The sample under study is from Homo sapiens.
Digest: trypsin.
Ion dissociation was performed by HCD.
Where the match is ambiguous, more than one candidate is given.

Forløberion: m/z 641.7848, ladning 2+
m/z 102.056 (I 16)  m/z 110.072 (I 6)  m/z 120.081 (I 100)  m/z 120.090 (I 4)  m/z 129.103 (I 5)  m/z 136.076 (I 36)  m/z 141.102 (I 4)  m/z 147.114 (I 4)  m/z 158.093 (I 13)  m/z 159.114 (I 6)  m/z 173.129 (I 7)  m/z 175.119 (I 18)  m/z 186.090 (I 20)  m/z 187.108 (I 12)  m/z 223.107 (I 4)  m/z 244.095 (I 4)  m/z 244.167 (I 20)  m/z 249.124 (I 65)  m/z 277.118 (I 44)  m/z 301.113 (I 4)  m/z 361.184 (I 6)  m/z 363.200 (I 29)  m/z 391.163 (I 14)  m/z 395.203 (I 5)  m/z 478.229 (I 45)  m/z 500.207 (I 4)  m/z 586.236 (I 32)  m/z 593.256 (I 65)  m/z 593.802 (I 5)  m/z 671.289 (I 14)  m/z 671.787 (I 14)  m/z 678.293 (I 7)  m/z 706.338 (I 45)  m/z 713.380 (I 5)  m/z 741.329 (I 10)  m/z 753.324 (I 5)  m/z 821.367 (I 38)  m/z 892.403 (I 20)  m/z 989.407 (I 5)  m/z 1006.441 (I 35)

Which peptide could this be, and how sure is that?
FENADLN[Deamidated]DTSR - 99%

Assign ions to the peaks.
120.081 (imm F) | 593.256 (y5) | 249.124 (a2) | 706.338 (y6) | 478.229 (y4) | 277.118 (b2) | 821.367 (y7) | 1006.441 (y9) | 363.200 (y3) | 186.090 (int NA) | 892.403 (y8) | 175.119 (y1) | 102.056 (imm E) | 391.163 (b3) | 158.093 (y1-NH3) | 301.113 (int NAD) | 244.095 (int EN)

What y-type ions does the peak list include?
y1, y3, y4, y5, y6, y7, y8 and y9.

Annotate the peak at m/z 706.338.
That's y6 at m/z 706.338, in other words the last 6 residues (LNDTSR), charge 1+.

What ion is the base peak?
The signal at m/z 120.081 is annotated imm F: the immonium ion of phenylalanine.